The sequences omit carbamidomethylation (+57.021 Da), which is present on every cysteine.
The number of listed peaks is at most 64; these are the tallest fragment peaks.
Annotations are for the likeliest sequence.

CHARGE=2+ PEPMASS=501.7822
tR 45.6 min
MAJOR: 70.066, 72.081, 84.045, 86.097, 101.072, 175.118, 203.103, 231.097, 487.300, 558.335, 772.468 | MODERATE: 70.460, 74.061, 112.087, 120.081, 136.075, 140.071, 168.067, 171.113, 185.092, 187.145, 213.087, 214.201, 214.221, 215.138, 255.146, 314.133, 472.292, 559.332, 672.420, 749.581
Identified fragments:
mz,ion
175.118,y1+
487.300,y4+
558.335,y5+
772.468,y7+
231.097,b2+
213.087,b2-H2O+
314.133,b3-H2O+
74.061,a1+
203.103,a2+
187.145,internal TL-CO
215.138,internal TL
84.045,Imm-E-H2O
86.097,Imm-L/I
101.072,Imm-Q
112.087,Imm-R-NH3
Leading candidate: TETLAAQLR (very high)
Calculated mass: 1001.5506 Da | Intensity explained: 64% | Order not shown by the fragments: T1-E2, T3-L4, A6-L8

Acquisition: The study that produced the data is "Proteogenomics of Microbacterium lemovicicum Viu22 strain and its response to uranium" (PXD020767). The material is from Microbacterium sp. LEw-1055. For digestion, trypsin was used. Data acquired on Q Exactive HF.